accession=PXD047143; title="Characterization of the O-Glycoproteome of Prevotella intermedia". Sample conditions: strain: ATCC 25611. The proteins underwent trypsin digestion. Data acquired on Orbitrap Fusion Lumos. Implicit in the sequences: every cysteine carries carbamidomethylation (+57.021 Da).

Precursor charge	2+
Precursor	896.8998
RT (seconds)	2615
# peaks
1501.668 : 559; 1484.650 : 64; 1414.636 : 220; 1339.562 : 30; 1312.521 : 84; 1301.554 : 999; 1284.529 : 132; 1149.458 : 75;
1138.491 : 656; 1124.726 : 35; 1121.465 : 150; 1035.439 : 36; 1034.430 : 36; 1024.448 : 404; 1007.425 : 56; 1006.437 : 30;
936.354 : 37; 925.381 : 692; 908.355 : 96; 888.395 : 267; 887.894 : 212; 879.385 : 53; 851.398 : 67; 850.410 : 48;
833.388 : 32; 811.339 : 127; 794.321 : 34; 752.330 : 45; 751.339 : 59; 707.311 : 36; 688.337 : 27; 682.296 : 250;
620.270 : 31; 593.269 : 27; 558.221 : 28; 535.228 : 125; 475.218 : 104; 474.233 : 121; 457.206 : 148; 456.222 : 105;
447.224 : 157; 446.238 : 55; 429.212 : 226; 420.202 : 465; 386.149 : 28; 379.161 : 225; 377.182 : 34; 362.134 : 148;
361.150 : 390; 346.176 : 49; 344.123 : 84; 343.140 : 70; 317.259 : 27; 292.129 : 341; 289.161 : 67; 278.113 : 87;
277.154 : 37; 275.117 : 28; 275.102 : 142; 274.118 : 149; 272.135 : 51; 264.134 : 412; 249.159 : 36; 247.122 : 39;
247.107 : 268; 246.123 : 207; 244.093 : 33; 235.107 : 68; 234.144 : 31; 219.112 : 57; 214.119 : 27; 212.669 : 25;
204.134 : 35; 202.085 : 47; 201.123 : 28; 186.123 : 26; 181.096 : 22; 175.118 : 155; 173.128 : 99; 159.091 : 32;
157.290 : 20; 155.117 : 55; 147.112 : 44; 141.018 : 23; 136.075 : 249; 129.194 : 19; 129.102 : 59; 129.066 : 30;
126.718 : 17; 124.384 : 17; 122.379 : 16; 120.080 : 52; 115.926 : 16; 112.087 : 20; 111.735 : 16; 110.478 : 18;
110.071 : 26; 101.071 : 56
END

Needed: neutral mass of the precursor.
1791.785 Da, found by subtracting 1.00728 from the m/z and multiplying the difference by 2.

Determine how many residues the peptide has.
Residue count: 14.

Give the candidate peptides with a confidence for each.
QYSIYNVNEFDMNR - 99%

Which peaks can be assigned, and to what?
y1 at 175.118 | y2 at 289.161 | y3 at 420.202 | y4 at 535.228 | y5 at 682.296 | y6 at 811.339 | y7 at 925.381 | y8 at 1024.448 | y9 at 1138.491 | y10 at 1301.554 | y11 at 1414.636 | y12 at 1501.668 | y12^2+ at 751.339 | b2 at 292.129 | b3 at 379.161 | y2-NH3 at 272.135 | y7-NH3 at 908.355 | y8-H2O at 1006.437 | y8-NH3 at 1007.425 | y9-NH3 at 1121.465 | y10-NH3 at 1284.529 | y12-NH3 at 1484.650 | b2-H2O at 274.118 | b2-NH3 at 275.102 | b3-H2O at 361.150 | b3-NH3 at 362.134 | b4-H2O at 474.233 | b4-NH3 at 475.218 | b6-NH3 at 752.330 | b7-H2O at 850.410 | b7-NH3 at 851.398 | a1 at 101.071 | a2 at 264.134 | parent-H2O^2+ at 887.894 | internal SI-CO at 173.128 | internal NV-CO at 186.123 | internal SI at 201.123 | internal NV at 214.119 | internal NE at 244.093 | internal IY-CO at 249.159 | internal IY at 277.154 | internal YN at 278.113 | internal YNV at 377.182 | internal NVNE at 457.206 | Imm-R-NH3 at 112.087 | Imm-F at 120.080 | Imm-Y at 136.075 | parent-H2O^2+ M+1 at 888.395

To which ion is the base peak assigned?
That peak, m/z 1301.554, is y10: the last 10 residues (YNVNEFDMNR), charge 1+.